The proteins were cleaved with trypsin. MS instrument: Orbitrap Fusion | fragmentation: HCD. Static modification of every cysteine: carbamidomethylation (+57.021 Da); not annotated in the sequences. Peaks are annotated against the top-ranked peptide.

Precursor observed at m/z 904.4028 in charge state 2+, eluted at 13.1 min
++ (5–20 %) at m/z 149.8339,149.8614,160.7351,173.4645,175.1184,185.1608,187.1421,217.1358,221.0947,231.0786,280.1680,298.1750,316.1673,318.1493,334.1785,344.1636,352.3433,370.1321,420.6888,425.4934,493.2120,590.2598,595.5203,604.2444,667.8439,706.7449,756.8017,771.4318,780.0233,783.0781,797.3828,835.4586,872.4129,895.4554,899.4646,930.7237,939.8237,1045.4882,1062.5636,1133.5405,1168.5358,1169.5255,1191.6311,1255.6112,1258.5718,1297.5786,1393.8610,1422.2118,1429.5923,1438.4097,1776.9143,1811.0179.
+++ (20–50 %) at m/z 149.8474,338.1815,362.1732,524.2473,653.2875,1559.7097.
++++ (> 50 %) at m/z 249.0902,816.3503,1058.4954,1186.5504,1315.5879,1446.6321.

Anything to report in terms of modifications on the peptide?
Yes, the peptide bears oxidation on M1 and a diglycine remnant of ubiquitin on K7.

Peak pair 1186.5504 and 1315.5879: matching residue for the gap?
Difference 129.0375, in line with glutamate (E) (residue mass 129.0426).

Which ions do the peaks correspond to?
y1 +R 175.1184, y2 +Y 338.1815, y4 +GE 524.2473, y5 +E 653.2875, y6 +Y 816.3503, y7 +K(+114.04) 1058.4954, y8 +Q 1186.5504, y9 +E 1315.5879, y10 +M 1446.6321, y11 +I 1559.7097, b2 +M(+15.99)T 249.0902, b3 +I 362.1732, b4 +M 493.2120, y8-H2O 1168.5358, y8-NH3 1169.5255, y9-H2O 1297.5786, y10-NH3 1429.5923, b2-H2O 231.0786, b3-CH4SO 298.1750, b3-H2O 344.1636, b5-H2O 604.2444, a2 221.0947, a3 334.1785

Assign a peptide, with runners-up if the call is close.
1. M(+15.99)TIMEQK(+114.04)YEGEYR 99%

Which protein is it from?
ATP-binding cassette sub-family D member 3 (Abcd3, P55096), residues 254 to 266.

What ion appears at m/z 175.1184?
At m/z 175.1184: y1, corresponding to the last residue (R), charge 1+.

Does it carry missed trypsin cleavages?
No, none.